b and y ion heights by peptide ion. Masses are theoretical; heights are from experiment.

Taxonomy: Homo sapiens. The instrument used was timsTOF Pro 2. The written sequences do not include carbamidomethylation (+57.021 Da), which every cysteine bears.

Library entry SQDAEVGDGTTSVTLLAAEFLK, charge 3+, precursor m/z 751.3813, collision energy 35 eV
* pico 260.197 intens. 237 y2
* pico 331.125 intens. 267 b3
* pico 396.237 intens. 144 y7++
* pico 402.162 intens. 156 b4
* pico 407.265 intens. 179 y3
* pico 452.779 intens. 216 y8++
* pico 503.303 intens. 220 y9++
* pico 531.205 intens. 432 b5
* pico 536.308 intens. 357 y4
* pico 552.837 intens. 176 y10++
* pico 596.353 intens. 159 y11++
* pico 607.345 intens. 655 y5
* pico 630.273 intens. 389 b6
* pico 646.877 intens. 135 y12++
* pico 678.382 intens. 898 y6
* pico 687.294 intens. 129 b7
* pico 791.466 intens. 883 y7
* pico 802.321 intens. 154 b8
* pico 811.935 intens. 184 y16++
* pico 859.343 intens. 244 b9
* pico 861.470 intens. 145 y17++
* pico 904.550 intens. 212 y8
* pico 925.991 intens. 116 y18++
* pico 960.391 intens. 134 b10
* pico 1005.598 intens. 999 y9
* pico 1061.438 intens. 84 b11
* pico 1104.666 intens. 107 y10
* pico 1148.470 intens. 84 b12
* pico 1191.698 intens. 54 y11
* pico 1247.539 intens. 63 b13
* pico 1292.746 intens. 95 y12
* pico 1348.586 intens. 60 b14
* pico 1450.815 intens. 107 y14
* pico 1461.670 intens. 29 b15

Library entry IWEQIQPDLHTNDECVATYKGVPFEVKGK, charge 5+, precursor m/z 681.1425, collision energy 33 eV
* pico 204.134 intens. 291 y2
* pico 300.171 intens. 367 b2
* pico 332.229 intens. 405 y3
* pico 402.734 intens. 999 y7++
* pico 429.213 intens. 923 b3
* pico 480.779 intens. 506 y9++
* pico 544.827 intens. 413 y10++
* pico 557.272 intens. 552 b4
* pico 560.340 intens. 501 y5
* pico 626.358 intens. 493 y11++
* pico 670.356 intens. 426 b5
* pico 676.882 intens. 721 y12++
* pico 681.346 intens. 38 b11++
* pico 707.409 intens. 712 y6
* pico 712.401 intens. 421 y13++
* pico 761.935 intens. 409 y14++
* pico 798.414 intens. 139 b6
* pico 804.461 intens. 717 y7
* pico 841.950 intens. 291 y15++
* pico 860.402 intens. 539 b14++
* pico 895.467 intens. 236 b7
* pico 906.472 intens. 417 y16++
* pico 940.418 intens. 497 b15++
* pico 960.551 intens. 190 y9
* pico 1010.494 intens. 211 b8
* pico 1088.646 intens. 84 y10
* pico 1221.573 intens. 156 b20++
* pico 1302.642 intens. 506 y23++
* pico 1352.757 intens. 303 y12

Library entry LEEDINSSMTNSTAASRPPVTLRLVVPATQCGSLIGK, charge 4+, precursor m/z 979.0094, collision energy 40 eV
* pico 243.134 intens. 389 b2
* pico 372.177 intens. 537 b3
* pico 487.203 intens. 407 b4
* pico 600.288 intens. 999 b5
* pico 714.330 intens. 487 b6
* pico 801.362 intens. 555 b7
* pico 888.395 intens. 518 b8
* pico 1019.435 intens. 561 b9

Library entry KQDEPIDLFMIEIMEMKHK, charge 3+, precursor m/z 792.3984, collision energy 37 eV
* pico 257.161 intens. 716 b2
* pico 284.172 intens. 848 y2
* pico 336.679 intens. 57 y5++
* pico 356.187 intens. 572 b6++
* pico 372.188 intens. 647 b3
* pico 402.199 intens. 446 y6++
* pico 412.267 intens. 490 y3
* pico 413.701 intens. 559 b7++
* pico 458.741 intens. 578 y7++
* pico 470.243 intens. 666 b8++
* pico 501.230 intens. 704 b4
* pico 523.262 intens. 647 y8++
* pico 543.307 intens. 584 y4
* pico 543.777 intens. 886 b9++
* pico 579.804 intens. 905 y9++
* pico 598.283 intens. 591 b5
* pico 609.297 intens. 886 b10++
* pico 645.324 intens. 540 y10++
* pico 665.839 intens. 459 b11++
* pico 672.350 intens. 785 y5
* pico 711.367 intens. 716 b6
* pico 730.361 intens. 741 b12++
* pico 803.390 intens. 861 y6
* pico 826.394 intens. 999 b7
* pico 889.456 intens. 635 y14++
* pico 916.474 intens. 710 y7
* pico 916.944 intens. 572 b15++
* pico 937.982 intens. 792 y15++
* pico 939.478 intens. 251 b8
* pico 1002.504 intens. 119 y16++
* pico 1045.517 intens. 534 y8
* pico 1046.512 intens. 773 b17++
* pico 1060.017 intens. 547 y17++
* pico 1086.547 intens. 390 b9
* pico 1124.047 intens. 735 y18++
* pico 1158.601 intens. 616 y9
* pico 1217.587 intens. 283 b10
* pico 1289.641 intens. 635 y10
* pico 1330.671 intens. 69 b11
* pico 1436.710 intens. 195 y11
* pico 1459.714 intens. 132 b12
* pico 1572.798 intens. 446 b13